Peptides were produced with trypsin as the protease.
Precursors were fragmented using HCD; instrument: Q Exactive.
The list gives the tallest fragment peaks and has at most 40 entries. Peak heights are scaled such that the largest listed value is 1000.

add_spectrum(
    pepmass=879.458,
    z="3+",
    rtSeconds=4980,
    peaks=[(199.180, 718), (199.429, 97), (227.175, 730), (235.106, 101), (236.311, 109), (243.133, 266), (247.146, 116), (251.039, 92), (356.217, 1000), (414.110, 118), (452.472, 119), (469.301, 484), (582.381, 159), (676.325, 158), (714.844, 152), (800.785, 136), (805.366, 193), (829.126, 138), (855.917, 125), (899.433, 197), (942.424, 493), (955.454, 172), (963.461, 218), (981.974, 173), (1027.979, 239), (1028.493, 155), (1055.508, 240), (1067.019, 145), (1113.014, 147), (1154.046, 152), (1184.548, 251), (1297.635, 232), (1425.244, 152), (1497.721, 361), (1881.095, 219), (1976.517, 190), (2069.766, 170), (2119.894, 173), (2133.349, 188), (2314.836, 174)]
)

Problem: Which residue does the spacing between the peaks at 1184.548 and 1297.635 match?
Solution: The separation is 113.087, consistent with leucine or isoleucine (L/I) at residue mass 113.084.

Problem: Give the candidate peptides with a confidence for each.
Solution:
- LIELLEQSNVAEIEIHEGEESVR | highly likely

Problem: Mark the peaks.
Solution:
199.180	a2
227.175	b2
243.133	internal IE
356.217	b3
469.301	b4
582.381	b5
676.325	y6
805.366	y7
855.917	y15(2+)
899.433	y16(2+)
942.424	y8
963.461	y17(2+)
1027.979	y18(2+)
1055.508	y9
1184.548	y10
1297.635	y11
1497.721	y13

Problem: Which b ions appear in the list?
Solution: b2, b3, b4 and b5.

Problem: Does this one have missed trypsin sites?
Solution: There are none.